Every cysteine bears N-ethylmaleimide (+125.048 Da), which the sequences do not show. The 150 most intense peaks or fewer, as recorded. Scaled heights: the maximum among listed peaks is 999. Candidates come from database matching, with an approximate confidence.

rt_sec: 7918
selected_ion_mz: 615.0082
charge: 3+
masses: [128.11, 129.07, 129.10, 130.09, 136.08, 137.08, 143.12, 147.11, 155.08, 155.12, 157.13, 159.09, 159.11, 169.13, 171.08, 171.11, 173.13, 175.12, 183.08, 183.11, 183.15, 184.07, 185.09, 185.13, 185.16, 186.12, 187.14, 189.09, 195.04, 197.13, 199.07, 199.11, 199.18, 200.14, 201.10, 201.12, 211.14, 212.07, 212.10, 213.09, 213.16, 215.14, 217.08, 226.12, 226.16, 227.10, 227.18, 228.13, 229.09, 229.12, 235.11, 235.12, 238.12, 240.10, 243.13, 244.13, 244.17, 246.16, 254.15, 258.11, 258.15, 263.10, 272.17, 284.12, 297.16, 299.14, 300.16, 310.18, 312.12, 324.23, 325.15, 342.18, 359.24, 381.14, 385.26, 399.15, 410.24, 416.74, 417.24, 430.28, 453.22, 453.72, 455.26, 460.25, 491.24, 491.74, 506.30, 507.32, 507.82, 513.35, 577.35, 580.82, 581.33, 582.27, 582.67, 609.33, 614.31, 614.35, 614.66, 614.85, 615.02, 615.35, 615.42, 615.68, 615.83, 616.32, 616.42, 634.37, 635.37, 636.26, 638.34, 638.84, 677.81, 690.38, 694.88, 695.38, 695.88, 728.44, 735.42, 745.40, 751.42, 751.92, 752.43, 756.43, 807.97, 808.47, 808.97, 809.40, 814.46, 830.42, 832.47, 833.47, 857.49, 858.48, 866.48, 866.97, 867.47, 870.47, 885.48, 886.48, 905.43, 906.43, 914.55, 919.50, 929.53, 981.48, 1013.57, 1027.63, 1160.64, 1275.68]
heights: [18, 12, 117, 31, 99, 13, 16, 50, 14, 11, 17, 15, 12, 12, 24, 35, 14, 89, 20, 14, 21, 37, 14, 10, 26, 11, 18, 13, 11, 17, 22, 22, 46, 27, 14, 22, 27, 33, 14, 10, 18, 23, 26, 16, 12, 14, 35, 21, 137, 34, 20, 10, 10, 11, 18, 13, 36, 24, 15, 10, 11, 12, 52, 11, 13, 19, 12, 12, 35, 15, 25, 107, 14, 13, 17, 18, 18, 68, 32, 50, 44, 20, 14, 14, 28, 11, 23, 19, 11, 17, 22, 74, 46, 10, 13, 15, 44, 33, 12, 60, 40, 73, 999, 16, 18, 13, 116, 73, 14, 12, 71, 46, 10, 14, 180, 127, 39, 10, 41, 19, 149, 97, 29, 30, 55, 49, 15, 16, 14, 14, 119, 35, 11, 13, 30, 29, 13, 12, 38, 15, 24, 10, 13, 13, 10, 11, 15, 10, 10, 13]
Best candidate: NNLILDFKENEKIPR
P(correct): 99%
Alternative assignments: none in contention
Chemical formula: C82H135N23O25; Theoretical neutral mass: 1841.9999 Da; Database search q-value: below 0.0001; Protein's organism: Drosophila melanogaster; Stretches of unproven order: N10-E11
Identified fragments:
ion	m/z
y1	175.12
y2	272.17
y3	385.26
y4	513.35
y6	756.43
y7	885.48
y8	1013.57
y9	1160.64
y9++	580.82
y10	1275.68
y10++	638.34
y11++	694.88
y12++	751.42
y13++	807.97
b2	229.09
b3	342.18
b4	455.26
b2-NH3	212.07
b3-NH3	325.15
a2	201.10
prec-NH3+++	609.33
y9++ isotope	581.33
y10++ isotope	638.84
y11++ isotope	695.38
y11++ 2nd isotope	695.88
y12++ isotope	751.92
y12++ 2nd isotope	752.43
y13++ isotope	808.47
y13++ 2nd isotope	808.97
y7 isotope	886.48

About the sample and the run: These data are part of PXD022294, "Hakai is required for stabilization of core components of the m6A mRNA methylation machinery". Organism(s): Drosophila melanogaster. Conditions of this sample: strain: S2R+; material: cells; genotype: control knockdown (lacZ dsRNA). Protease used: trypsin. Instrument used: Q Exactive Plus. Fragmentation used: HCD.